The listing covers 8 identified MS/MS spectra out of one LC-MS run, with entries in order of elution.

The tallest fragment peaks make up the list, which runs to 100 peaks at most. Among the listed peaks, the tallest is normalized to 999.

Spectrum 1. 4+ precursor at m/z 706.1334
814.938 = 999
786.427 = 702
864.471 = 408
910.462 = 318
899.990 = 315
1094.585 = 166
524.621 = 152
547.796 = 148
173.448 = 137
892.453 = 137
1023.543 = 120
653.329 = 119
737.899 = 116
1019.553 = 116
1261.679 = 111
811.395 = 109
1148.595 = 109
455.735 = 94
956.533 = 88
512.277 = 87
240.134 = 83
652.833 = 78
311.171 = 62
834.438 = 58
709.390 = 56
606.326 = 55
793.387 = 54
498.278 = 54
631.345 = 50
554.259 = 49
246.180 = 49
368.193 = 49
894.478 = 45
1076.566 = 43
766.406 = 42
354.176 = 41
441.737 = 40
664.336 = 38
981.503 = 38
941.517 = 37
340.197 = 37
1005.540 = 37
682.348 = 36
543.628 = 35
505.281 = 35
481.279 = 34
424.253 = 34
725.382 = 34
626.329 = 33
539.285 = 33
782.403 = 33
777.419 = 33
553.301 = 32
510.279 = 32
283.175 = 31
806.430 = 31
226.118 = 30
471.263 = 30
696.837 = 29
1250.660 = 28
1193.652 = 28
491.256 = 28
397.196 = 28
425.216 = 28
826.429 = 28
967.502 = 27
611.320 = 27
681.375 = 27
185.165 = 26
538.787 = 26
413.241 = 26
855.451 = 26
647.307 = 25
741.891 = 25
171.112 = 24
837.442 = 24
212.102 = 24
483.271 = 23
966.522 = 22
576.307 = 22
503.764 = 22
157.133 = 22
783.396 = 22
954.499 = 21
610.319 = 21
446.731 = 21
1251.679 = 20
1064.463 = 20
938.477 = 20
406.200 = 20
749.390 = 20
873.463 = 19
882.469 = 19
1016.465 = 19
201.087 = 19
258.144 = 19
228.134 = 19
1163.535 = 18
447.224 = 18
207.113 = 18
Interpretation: EKPQQAEVIAVGPGGVIEGKEVTMQVK
Assignment confidence: 99%
Close rivals: none
PTMs: none
Precursor error: -0.4 ppm
Cleavages seen: 18 of 26
Marked peaks:
246.180,y2
505.281,y4
606.326,y5
834.438,y7
1019.553,y9
510.279,y9^2+
1148.595,y10
1261.679,y11
631.345,y11^2+
709.390,y13^2+
737.899,y14^2+
786.427,y15^2+
524.621,y15^3+
814.938,y16^2+
543.628,y16^3+
864.471,y17^2+
899.990,y18^2+
956.533,y19^2+
258.144,b2
611.320,b5
682.348,b6
811.395,b7
406.200,b7^2+
910.462,b8
455.735,b8^2+
1023.543,b9
512.277,b9^2+
1094.585,b10
547.796,b10^2+
1193.652,b11
777.419,y15-H2O^2+
806.430,y16-NH3^2+
240.134,b2-H2O
664.336,b6-H2O
793.387,b7-H2O
397.196,b7-H2O^2+
892.453,b8-H2O
446.731,b8-H2O^2+
447.224,b8-NH3^2+
1005.540,b9-H2O
503.764,b9-NH3^2+
1076.566,b10-H2O
538.787,b10-H2O^2+
539.285,b10-NH3^2+
783.396,a7
882.469,a8
171.112,internal AV
201.087,internal AE
212.102,internal GPG
226.118,internal PQ
228.134,internal QV
311.171,internal VGPG
354.176,internal PQQ
413.241,internal AEVI
424.253,internal PGGVI
425.216,internal PQQA
553.301,internal PGGVIE
554.259,internal PQQAE
653.329,internal PQQAEV

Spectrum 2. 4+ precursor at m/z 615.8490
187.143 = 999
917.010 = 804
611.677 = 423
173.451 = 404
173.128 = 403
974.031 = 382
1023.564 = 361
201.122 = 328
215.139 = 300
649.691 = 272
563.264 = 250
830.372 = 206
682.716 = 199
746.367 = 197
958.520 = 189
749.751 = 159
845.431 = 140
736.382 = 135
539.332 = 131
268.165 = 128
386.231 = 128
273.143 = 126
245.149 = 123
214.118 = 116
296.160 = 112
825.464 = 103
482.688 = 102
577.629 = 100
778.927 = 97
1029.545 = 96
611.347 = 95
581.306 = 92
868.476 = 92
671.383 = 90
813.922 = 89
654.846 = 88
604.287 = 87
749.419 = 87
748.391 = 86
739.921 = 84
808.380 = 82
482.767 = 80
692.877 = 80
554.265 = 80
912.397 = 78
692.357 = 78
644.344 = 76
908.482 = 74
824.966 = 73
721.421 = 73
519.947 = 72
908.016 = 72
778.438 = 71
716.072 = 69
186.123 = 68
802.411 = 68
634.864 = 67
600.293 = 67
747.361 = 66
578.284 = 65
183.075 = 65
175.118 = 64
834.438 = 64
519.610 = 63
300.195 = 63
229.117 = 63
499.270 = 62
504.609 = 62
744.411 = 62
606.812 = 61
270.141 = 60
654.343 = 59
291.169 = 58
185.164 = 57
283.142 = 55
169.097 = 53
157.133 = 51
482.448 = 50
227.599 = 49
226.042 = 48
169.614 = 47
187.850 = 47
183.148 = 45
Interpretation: TLTVVNPSGLHLRPAGVLSQAAMK
Assignment confidence: 90%
Close rivals: none
PTMs: none
Precursor error: -0.5 ppm
Cleavages seen: 8 of 23
Marked peaks:
671.383,y13^2+
739.921,y14^2+
824.966,y16^2+
868.476,y17^2+
917.010,y18^2+
611.677,y18^3+
974.031,y19^2+
649.691,y19^3+
1023.564,y20^2+
682.716,y20^3+
749.419,y22^3+
215.139,b2
187.143,a2
611.347,prec-H2O^4+
169.097,internal PA
173.128,internal TV-CO
186.123,internal VN-CO
201.122,internal TV
214.118,internal VN
749.751,y22^3+ 13C
825.464,y16^2+ 13C

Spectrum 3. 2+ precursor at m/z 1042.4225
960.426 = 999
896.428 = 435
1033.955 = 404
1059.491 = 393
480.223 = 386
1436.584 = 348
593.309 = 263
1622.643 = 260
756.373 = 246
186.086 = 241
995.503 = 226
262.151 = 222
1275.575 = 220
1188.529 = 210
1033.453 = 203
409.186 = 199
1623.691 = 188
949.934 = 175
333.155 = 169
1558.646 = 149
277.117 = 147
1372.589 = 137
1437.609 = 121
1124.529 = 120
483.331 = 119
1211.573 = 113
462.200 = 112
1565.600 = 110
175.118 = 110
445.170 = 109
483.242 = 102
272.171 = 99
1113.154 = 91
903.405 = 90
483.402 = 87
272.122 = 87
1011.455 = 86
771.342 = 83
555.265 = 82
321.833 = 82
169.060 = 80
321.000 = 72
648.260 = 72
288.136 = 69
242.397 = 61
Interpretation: ANFEGEC[+58.0055]SEVGM[+15.9949]YLAM[+15.9949]SR
Assignment confidence: 90%
Close rivals: none
Marked peaks:
175.118,y1
262.151,y2
409.186,y3
480.223,y4
593.309,y5
756.373,y6
903.405,y7
960.426,y8
1059.491,y9
1188.529,y10
1275.575,y11
1436.584,y12
1565.600,y13
1622.643,y14
186.086,b2
333.155,b3
462.200,b4
648.260,b6
896.428,y8-CH4SO
995.503,y9-CH4SO
1211.573,y11-CH4SO
1372.589,y12-CH4SO
1558.646,y14-CH4SO
169.060,b2-NH3
445.170,b4-NH3
277.117,internal FE

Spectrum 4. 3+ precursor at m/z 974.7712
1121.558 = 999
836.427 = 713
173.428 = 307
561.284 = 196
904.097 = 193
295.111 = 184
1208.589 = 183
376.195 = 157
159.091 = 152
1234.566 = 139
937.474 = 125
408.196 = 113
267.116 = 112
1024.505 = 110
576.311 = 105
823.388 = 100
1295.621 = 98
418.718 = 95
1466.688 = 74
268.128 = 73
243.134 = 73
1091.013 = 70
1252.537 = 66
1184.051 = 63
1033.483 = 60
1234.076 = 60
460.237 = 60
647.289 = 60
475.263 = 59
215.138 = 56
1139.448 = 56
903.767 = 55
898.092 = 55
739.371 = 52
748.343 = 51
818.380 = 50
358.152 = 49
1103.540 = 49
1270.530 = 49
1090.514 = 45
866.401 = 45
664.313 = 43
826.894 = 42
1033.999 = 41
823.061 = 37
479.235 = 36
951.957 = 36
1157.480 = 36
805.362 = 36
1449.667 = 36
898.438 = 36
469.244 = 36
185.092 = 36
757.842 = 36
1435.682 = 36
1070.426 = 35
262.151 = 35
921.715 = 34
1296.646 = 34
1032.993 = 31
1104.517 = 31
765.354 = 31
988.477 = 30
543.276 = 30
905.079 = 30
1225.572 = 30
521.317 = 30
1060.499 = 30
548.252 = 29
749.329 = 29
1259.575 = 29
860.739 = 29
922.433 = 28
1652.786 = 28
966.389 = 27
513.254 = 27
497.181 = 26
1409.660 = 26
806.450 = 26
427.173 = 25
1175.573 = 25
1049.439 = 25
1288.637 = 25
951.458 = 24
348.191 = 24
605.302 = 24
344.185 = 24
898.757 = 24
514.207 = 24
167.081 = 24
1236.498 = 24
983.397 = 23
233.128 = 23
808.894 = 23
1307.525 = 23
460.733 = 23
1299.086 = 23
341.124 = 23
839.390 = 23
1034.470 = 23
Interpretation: MYIANATGC[+58.0055]SSIWGNSSPSTPYTVNSR
Assignment confidence: 90%
Close rivals: none
Marked peaks:
262.151,y2
376.195,y3
475.263,y4
576.311,y5
739.371,y6
836.427,y7
418.718,y7^2+
937.474,y8
469.244,y8^2+
1024.505,y9
1121.558,y10
561.284,y10^2+
1208.589,y11
1295.621,y12
1409.660,y13
1466.688,y14
1652.786,y15
826.894,y15^2+
295.111,b2
408.196,b3
479.235,b4
664.313,b6
765.354,b7
983.397,b9
1070.426,b10
1270.530,b12
460.237,y8-H2O^2+
460.733,y8-NH3^2+
1103.540,y10-H2O
1449.667,y14-NH3
818.380,y15-NH3^2+
647.289,b6-NH3
748.343,b7-NH3
805.362,b8-NH3
1139.448,b11-H2O
1252.537,b12-H2O
267.116,a2
167.081,internal SP-H2O
185.092,internal SP
348.191,internal YIA
358.152,internal WGN
159.091,imm. W

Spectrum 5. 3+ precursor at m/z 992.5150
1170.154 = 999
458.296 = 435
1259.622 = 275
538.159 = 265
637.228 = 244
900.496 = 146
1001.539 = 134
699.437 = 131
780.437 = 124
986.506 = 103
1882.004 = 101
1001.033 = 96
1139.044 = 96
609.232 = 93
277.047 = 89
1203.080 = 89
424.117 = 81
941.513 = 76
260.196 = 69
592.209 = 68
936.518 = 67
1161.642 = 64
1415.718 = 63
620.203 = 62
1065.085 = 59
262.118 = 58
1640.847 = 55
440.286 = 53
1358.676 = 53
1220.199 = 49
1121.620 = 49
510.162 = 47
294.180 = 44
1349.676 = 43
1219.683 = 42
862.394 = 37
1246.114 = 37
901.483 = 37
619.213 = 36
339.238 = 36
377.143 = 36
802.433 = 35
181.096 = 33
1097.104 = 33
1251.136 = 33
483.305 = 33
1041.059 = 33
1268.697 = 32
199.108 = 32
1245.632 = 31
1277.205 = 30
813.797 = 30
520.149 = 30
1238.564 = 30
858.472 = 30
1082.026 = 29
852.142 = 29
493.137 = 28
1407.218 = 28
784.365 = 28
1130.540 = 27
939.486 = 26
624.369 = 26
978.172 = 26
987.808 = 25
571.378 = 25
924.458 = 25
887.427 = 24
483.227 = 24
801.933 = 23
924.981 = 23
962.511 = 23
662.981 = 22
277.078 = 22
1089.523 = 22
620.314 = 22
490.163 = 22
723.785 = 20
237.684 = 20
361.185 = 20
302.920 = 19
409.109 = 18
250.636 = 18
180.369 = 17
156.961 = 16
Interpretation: C[+58.0055]DFNVPLKEGVIQNYNRIDGAIPTIK
Assignment confidence: 90%
Close rivals: none
Marked peaks:
260.196,y2
458.296,y4
571.378,y5
699.437,y7
801.933,y14^2+
858.472,y15^2+
936.518,y17^2+
1001.033,y18^2+
1065.085,y19^2+
1121.620,y20^2+
1170.154,y21^2+
1219.683,y22^2+
900.496,y24^3+
277.047,b2
424.117,b3
538.159,b4
637.228,b5
1139.044,b19^2+
1203.080,b21^2+
1259.622,b22^2+
1358.676,b24^2+
440.286,y4-H2O
1161.642,y21-NH3^2+
520.149,b4-H2O
619.213,b5-H2O
620.203,b5-NH3
1130.540,b19-NH3^2+
1349.676,b24-H2O^2+
510.162,a4
609.232,a5
986.506,prec-H2O^3+
181.096,internal PT-H2O
199.108,internal PT
262.118,internal FN
339.238,internal PLK
361.185,internal FNV
377.143,internal DFN
624.369,internal PLKEGV
802.433,y14^2+ 13C
1001.539,y18^2+ 13C

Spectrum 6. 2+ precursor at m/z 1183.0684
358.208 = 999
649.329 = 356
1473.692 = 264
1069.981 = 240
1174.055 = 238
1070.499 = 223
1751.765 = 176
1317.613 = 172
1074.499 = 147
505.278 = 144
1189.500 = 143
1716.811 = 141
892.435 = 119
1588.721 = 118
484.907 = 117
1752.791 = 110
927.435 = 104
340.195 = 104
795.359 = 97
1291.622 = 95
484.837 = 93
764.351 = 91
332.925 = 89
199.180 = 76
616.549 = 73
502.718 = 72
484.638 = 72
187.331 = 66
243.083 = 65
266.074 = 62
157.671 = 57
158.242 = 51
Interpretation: LLSNSVYDGVKDFYDGSFPGGK
Assignment confidence: 99%
Close rivals: none
PTMs: none
Precursor error: -2.2 ppm
Cleavages seen: 12 of 21
Marked peaks:
358.208,y4
505.278,y5
649.329,y7
764.351,y8
927.435,y9
1074.499,y10
1189.500,y11
1317.613,y12
1473.692,y14
1588.721,y15
1751.765,y16
1069.981,y20^2+
892.435,b8
1716.811,b15
340.195,y4-H2O
199.180,a2
1174.055,prec-H2O^2+

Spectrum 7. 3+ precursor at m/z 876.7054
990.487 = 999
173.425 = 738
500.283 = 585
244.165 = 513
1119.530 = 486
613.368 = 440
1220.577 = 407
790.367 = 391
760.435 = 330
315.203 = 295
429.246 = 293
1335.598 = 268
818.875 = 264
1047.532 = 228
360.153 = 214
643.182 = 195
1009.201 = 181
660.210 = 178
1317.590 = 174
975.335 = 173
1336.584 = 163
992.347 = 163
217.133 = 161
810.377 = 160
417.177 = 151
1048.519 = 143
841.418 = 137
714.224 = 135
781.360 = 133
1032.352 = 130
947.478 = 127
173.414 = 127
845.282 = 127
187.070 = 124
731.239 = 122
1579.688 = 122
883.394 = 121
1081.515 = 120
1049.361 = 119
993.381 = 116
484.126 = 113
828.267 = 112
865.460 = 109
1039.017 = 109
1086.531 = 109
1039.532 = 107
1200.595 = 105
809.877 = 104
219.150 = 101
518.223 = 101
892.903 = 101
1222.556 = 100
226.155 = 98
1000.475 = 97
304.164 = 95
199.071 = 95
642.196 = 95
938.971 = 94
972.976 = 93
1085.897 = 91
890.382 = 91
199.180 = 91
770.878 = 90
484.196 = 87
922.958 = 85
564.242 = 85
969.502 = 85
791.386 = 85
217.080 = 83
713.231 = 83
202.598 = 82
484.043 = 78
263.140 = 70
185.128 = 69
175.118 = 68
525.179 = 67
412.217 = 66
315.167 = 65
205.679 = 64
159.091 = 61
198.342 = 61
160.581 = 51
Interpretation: ADDNDEANFGPFDTEDDFLANAPK
Assignment confidence: 99%
Close rivals: none
PTMs: none
Precursor error: +0.3 ppm
Cleavages seen: 16 of 23
Marked peaks:
244.165,y2
315.203,y3
429.246,y4
500.283,y5
613.368,y6
760.435,y7
990.487,y9
1119.530,y10
1220.577,y11
1335.598,y12
790.367,y14^2+
818.875,y15^2+
187.070,b2
660.210,b6
731.239,b7
845.282,b8
992.347,b9
226.155,y2-H2O
412.217,y4-NH3
1317.590,y12-H2O
781.360,y14-H2O^2+
809.877,y15-H2O^2+
883.394,y16-H2O^2+
642.196,b6-H2O
643.182,b6-NH3
713.231,b7-H2O
714.224,b7-NH3
828.267,b8-NH3
975.335,b9-NH3
1032.352,b10-NH3
185.128,internal LA
199.071,internal DT-H2O
217.080,internal DT
360.153,internal PFD
417.177,internal GPFD
810.377,y15-H2O^2+ 13C

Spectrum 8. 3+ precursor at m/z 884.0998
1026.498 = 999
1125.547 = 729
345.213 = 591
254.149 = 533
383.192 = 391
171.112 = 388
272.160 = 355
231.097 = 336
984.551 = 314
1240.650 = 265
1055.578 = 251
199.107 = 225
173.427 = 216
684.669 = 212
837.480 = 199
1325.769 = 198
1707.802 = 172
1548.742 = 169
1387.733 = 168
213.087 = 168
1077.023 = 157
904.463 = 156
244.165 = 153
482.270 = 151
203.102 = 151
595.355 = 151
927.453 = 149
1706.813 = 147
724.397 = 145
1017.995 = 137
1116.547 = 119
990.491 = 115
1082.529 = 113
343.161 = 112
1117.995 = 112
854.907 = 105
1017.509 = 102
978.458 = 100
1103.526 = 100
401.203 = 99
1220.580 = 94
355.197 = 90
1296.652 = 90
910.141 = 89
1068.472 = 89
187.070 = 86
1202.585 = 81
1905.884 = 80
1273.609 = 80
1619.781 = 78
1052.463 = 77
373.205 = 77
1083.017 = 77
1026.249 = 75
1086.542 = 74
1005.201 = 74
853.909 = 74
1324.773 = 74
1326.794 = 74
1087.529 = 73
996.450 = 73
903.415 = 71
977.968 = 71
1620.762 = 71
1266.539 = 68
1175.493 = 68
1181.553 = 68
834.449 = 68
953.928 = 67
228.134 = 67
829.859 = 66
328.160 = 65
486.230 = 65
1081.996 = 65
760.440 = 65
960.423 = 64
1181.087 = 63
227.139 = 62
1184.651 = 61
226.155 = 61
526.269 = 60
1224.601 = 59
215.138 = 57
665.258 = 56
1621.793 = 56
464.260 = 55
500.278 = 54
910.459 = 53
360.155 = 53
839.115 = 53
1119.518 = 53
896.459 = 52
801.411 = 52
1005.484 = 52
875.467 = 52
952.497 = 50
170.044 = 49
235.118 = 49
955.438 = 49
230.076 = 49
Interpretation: GITEPTPTFSAC[+58.0055]FGQAFLELHPTK
Assignment confidence: 85%
Close rivals: none
Marked peaks:
345.213,y3
482.270,y4
595.355,y5
724.397,y6
837.480,y7
984.551,y8
1055.578,y9
1387.733,y12
1548.742,y13
1619.781,y14
1706.813,y15
853.909,y15^2+
927.453,y16^2+
977.968,y17^2+
1026.498,y18^2+
1077.023,y19^2+
1125.547,y20^2+
171.112,b2
272.160,b3
401.203,b4
464.260,y4-H2O
1116.547,y20-H2O^2+
1181.553,y21-NH3^2+
254.149,b3-H2O
383.192,b4-H2O
244.165,a3
373.205,a4
199.107,internal PT
203.102,internal TE-CO
213.087,internal TE-H2O
215.138,internal IT
231.097,internal TE
235.118,internal HP
665.258,internal PTFSAC[+58.0055]
1707.802,y15 13C

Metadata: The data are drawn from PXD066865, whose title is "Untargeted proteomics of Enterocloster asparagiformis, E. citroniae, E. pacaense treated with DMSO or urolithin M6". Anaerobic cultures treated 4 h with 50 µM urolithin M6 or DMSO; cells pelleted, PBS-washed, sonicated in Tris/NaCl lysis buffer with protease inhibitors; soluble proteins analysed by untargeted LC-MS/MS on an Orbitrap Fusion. Conditions of this sample: material: cell lysate; treatment: vehicle (DMSO); time: 4 h. Digestion: trypsin. Analysis was carried out on Orbitrap Fusion.